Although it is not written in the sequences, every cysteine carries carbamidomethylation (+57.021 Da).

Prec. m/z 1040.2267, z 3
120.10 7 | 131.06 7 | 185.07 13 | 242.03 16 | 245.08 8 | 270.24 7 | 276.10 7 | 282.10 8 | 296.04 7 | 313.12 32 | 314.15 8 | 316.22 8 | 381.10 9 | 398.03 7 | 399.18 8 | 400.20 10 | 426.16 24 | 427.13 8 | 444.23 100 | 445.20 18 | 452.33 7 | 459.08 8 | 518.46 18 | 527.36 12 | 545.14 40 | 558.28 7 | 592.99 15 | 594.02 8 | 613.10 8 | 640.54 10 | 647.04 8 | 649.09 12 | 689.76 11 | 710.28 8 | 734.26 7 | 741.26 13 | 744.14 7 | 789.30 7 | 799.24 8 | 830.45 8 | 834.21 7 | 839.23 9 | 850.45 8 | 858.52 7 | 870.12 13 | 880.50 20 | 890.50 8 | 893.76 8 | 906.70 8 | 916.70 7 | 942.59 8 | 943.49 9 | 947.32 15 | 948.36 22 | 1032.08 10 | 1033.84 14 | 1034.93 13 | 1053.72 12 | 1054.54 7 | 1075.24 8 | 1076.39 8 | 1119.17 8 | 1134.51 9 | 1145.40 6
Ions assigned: 242.03 is b2; 276.10 is y2; 296.04 is b3-NH3; 313.12 is b3; 426.16 is b4; 444.23 is y4; 445.20 is y4 13C; 527.36 is b10 2+ or y5-H2O; 545.14 is y5; 592.99 is b11 2+; 789.30 is y7; 839.23 is b8; 890.50 is y8; 947.32 is y9; 1033.84 is y20 2+; 1053.72 is b10; 1054.54 is b10 13C
Ranking:
- LQAILTQATIMIVSVTASTTQGTMLTPAEK: strong, 90%
Modified residues: none
Elemental formula: C135H236N34O45S2
Monoisotopic mass: 3117.6665 Da
Matched intensity: 44%
Cleavages seen: 12 of 29
Measured neutral mass: 3117.658 Da
Stretches of unproven order: L1-Q2, L5-A8, T9-I10, I12-Q21, M24-L25, P27-A28, E29-K30

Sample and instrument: Species in the dataset: Drosophila melanogaster and Homo sapiens. Experimental condition: strain: S2. Digestion enzyme: trypsin. Measurements were performed with Orbitrap Fusion as the instrument. Fragment masses are of low resolution, good to about 0.5 m/z.